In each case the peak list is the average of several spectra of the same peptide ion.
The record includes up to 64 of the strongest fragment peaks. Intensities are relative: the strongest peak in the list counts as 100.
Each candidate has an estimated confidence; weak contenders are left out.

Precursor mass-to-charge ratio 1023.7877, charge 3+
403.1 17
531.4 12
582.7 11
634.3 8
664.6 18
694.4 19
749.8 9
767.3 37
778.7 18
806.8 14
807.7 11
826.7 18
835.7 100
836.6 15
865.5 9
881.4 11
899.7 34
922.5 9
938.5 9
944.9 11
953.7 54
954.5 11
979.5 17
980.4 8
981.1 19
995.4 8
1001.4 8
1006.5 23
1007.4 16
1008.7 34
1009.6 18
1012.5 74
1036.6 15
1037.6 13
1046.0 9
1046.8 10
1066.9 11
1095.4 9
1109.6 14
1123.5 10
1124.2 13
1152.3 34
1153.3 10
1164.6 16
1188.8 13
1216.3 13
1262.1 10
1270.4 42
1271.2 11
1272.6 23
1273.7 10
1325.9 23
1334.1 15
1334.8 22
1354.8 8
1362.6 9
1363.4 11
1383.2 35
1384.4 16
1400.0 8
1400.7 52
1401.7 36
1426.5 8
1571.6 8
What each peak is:
403.1 y5
531.4 y6
694.4 y7
749.8 y16 2+
767.3 b5
778.7 y17 2+
806.8 y18 2+
835.7 y19 2+
865.5 y9
881.4 b7
899.7 y20 2+
922.5 y10
938.5 b8
953.7 b18 2+
979.5 y11
980.4 y11 13C
981.1 y21 2+
995.4 b9
1008.7 b19-H2O 2+
1036.6 y12
1046.0 b20 2+
1066.9 y23 2+
1095.4 y24 2+
1109.6 b10
1123.5 y25 2+
1152.3 y26 2+
1164.6 y13
1188.8 b24 2+
1216.3 y27 2+
1270.4 b25 2+
1272.6 b11
1273.7 b11 13C
1334.1 b26 2+
1354.8 y30 2+
1362.6 b27 2+
1400.7 b12
1401.7 b12 13C
1571.6 b15
Sequences that fit:
1. [iTRAQ8plex]-GGGYQGGGGNYQGGGGNYQGGGGNYQGGGGR: 99%
Chemical formula: C119[13C]7H181N44[15N]O46 | Theoretical neutral mass: 3068.3413 Da | Bond coverage: 22 of 30 | Source protein: Glycine-rich protein 3 (GRP3, Q9SL15) | Protein's organism: Arabidopsis thaliana

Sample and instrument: The sample was obtained from Arabidopsis thaliana. The spectra were recorded with CID fragmentation. Low-resolution MS/MS; allow 0.5 m/z on fragment masses.